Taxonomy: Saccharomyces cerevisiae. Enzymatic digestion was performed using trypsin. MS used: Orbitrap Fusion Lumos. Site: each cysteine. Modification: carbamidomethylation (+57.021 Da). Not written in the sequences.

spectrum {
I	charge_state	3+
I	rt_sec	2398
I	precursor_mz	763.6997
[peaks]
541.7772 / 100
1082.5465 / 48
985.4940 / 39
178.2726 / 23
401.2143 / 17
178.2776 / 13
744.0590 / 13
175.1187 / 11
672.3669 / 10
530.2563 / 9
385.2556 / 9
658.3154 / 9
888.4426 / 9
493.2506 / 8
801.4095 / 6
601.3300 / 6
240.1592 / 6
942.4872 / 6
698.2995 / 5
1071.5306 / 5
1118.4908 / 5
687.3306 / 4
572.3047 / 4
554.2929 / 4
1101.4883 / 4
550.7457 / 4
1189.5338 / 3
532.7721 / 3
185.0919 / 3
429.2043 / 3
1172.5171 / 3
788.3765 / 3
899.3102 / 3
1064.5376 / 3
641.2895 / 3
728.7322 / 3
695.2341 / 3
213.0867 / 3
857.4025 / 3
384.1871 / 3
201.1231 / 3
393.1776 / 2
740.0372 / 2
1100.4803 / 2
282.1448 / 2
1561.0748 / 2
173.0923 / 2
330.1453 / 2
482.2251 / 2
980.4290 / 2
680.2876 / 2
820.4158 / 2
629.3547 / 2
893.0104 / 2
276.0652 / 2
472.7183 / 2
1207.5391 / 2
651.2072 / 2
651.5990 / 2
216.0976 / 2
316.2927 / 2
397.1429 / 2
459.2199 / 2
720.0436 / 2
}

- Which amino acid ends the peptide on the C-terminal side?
  It is arginine (R).

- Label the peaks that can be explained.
  y10++ at 541.7772 | y10 at 1082.5465 | y9 at 985.4940 | y1 at 175.1187 | y6 at 672.3669 | y3 at 385.2556 | y8 at 888.4426 | y9++ at 493.2506 | y7 at 801.4095 | y5 at 601.3300 | b12-H2O at 1118.4908 | b7 at 687.3306 | b6 at 572.3047 | b6-H2O at 554.2929 | b13-H2O at 1189.5338 | y10-H2O++ at 532.7721 | int. PS at 185.0919 | b8 at 788.3765 | y10-H2O at 1064.5376 | b9-H2O at 857.4025 | int. PPS at 282.1448 | int. PPSEA at 482.2251 | b13 at 1207.5391 | int. NT at 216.0976 | b5 at 459.2199

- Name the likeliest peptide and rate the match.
    SGVNTLDTSSSSAPPSEASEPLR	very high

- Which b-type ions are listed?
  b5, b6, b7, b8 and b13.

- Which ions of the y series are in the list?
  y1, y3, y5, y6, y7, y8, y9 and y10.

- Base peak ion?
  m/z 541.7772 is assigned as y10++, that is, the last 10 residues (PPSEASEPLR), charge 2+.

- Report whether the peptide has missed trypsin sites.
  No.